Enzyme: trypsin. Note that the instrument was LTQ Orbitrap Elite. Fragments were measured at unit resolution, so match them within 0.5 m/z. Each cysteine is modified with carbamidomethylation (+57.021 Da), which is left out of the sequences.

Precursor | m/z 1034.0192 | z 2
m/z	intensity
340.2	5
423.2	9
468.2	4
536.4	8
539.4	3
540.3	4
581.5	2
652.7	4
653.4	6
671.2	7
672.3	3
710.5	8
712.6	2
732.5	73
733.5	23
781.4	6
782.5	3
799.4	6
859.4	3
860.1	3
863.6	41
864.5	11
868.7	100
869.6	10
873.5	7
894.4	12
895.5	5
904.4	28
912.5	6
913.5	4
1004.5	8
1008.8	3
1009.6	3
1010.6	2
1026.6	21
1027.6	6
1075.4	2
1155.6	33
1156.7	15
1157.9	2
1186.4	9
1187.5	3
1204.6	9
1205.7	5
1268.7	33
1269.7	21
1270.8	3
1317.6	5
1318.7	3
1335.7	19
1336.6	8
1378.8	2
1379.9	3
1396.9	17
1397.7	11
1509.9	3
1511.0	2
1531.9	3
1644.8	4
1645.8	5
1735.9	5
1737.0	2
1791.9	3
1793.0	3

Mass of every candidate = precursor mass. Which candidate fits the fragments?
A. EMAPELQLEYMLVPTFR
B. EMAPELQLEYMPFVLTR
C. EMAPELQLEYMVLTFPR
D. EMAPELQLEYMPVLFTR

D, peptide EMAPELQLEYMPVLFTR. Matching b and y ions: 17 for A, 16 for B, 15 for C and 20 for D.

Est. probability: 99%
Peak identities: 423.2 y3 +FTR, 536.4 y4 +L, 732.5 y6 +PV, 863.6 y7 +M, 1026.6 y8 +Y, 1155.6 y9 +E, 1268.7 y10 +L, 1396.9 y11 +Q, 1509.9 y12 +L, 1735.9 y14 +PE, 868.7 y14++, 904.4 y15++ +A, 671.2 b6, 799.4 b7 +Q, 912.5 b8 +L, 1204.6 b10 +EY, 1335.7 b11 +M, 1531.9 b13 +PV, 1644.8 b14 +L, 1791.9 b15 +F, 1378.8 y11-H2O, 1379.9 y11-NH3, 540.3 b5-H2O, 653.4 b6-H2O, 781.4 b7-H2O, 894.4 b8-H2O, 1317.6 b11-H2O, 672.3 b6 isotope, 733.5 y6 isotope, 864.5 y7 isotope, 913.5 b8 isotope, 1027.6 y8 isotope, 1156.7 y9 isotope, 1205.7 b10 isotope, 1269.7 y10 isotope, 1336.6 b11 isotope, 1397.7 y11 isotope, 1511.0 y12 isotope, 1737.0 y14 isotope, 1793.0 b15 isotope